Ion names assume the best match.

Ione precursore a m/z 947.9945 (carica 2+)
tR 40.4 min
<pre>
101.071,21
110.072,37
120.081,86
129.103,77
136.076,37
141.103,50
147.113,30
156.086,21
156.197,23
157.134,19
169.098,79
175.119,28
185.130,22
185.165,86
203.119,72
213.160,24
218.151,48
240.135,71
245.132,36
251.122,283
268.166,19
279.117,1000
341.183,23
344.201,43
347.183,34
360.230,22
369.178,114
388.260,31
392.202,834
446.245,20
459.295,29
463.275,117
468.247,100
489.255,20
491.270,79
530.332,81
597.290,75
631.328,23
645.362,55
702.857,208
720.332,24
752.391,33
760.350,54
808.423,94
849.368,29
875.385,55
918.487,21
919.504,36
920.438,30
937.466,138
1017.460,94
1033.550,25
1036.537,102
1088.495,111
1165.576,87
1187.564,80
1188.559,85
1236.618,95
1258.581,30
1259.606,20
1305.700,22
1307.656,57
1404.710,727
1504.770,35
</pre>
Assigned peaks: y1 at 147.113, y2 at 218.151, y4 at 388.260, y5 at 459.295, y6 at 530.332, y7 at 645.362, y8 at 808.423, y9 at 937.466, y10 at 1036.537, y11 at 1165.576, y12 at 1236.618, y13 at 1307.656, y14 at 1404.710, y14++ at 702.857, y15++ at 752.391, b2 at 279.117, b3 at 392.202, b4 at 491.270, y1-H2O at 129.103, y9-NH3 at 920.438, a2 at 251.122, a4 at 463.275, internal-PA-CO at 141.103, internal-PA at 169.098, internal-LV-CO at 185.165, internal-LV at 213.160, internal-PAA at 240.135, internal-ML at 245.132, internal-VPA at 268.166, internal-MLV at 344.201, internal-PAAE at 369.178, internal-PAAEV at 468.247, internal-PAAEVE at 597.290, imm. F at 120.081, imm. Y at 136.076
Interpretation: FMLVPAAEVEYDAAAVAK
Certainty: 99%
Modifications: none; Theoretical neutral mass: 1893.9546 Da; Share of listed intensity explained: 82%; Cleavages seen: 15 of 17; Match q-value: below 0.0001; Protein: Glutamate--tRNA ligase (gltX, Q728Q1); Location: 361-378; Precursor neutral mass: 1893.974 Da

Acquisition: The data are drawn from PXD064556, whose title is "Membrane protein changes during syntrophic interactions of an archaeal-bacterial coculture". Species in the dataset: Nitratidesulfovibrio vulgaris str. Hildenborough and Methanococcus maripaludis S2. Sample details: material: whole cells; medium: CCMA medium, anaerobic, 37 °C; time: stationary phase. Protease used: trypsin. Instrument: Orbitrap Exploris 480, HCD.